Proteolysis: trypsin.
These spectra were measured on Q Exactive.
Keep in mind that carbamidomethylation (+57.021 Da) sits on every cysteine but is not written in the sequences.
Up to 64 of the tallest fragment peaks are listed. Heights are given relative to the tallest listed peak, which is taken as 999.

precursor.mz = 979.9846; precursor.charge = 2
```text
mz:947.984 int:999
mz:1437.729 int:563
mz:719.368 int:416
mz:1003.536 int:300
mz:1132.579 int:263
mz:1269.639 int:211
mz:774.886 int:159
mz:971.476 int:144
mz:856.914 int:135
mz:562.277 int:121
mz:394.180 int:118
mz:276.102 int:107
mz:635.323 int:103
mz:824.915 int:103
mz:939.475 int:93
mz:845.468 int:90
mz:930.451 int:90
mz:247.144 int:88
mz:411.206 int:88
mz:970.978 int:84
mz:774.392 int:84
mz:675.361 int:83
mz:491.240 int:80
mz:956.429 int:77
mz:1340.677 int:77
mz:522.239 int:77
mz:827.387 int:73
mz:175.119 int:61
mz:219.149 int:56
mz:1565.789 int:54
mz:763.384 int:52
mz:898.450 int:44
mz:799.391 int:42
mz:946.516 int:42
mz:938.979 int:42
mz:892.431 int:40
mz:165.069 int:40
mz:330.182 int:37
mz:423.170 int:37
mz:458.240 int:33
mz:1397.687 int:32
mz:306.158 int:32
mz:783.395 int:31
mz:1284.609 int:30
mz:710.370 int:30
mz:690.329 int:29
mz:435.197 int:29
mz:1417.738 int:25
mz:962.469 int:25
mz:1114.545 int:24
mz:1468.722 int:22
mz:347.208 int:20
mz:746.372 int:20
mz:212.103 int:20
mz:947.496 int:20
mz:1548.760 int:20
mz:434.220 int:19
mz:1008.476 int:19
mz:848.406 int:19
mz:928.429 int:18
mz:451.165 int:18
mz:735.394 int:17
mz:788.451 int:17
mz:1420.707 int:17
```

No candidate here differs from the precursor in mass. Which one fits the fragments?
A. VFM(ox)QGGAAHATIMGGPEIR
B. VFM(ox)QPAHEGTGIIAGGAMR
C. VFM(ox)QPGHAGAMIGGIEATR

Chosen: B (VFM(ox)QPAHEGTGIIAGGAMR). Looking at matched b and y ions, we get 10 for A, 30 for B and 13 for C.

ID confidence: 0.99
Fragment assignments:
947.984 prec-CH4SO++
1437.729 y15
719.368 y15++
1003.536 y11
1132.579 y12
1269.639 y13
774.886 y16-NH3++
971.476 prec-NH3++
856.914 y17++
562.277 y6
394.180 b3
276.102 M(ox)Q internal
635.323 y13++
824.915 y17-CH4SO++
845.468 y9
930.451 y18++
247.144 b2
970.978 prec-H2O++
774.392 y16-H2O++
675.361 y7
491.240 y5
956.429 b8
1340.677 y14
522.239 b4
827.387 b7
175.119 y1
219.149 a2
1565.789 y16
763.384 b15++
898.450 y18-CH4SO++
799.391 a7
946.516 y10
892.431 b8-CH4SO
330.182 b3-CH4SO
423.170 FM(ox)Q internal
458.240 b4-CH4SO
1397.687 b13
306.158 y2
783.395 y16++
1284.609 b12
690.329 b6
435.197 PAHE internal
1468.722 b14
1548.760 y16-NH3
434.220 y4
848.406 y17-NH3++
928.429 a8
788.451 y8
1420.707 y15-NH3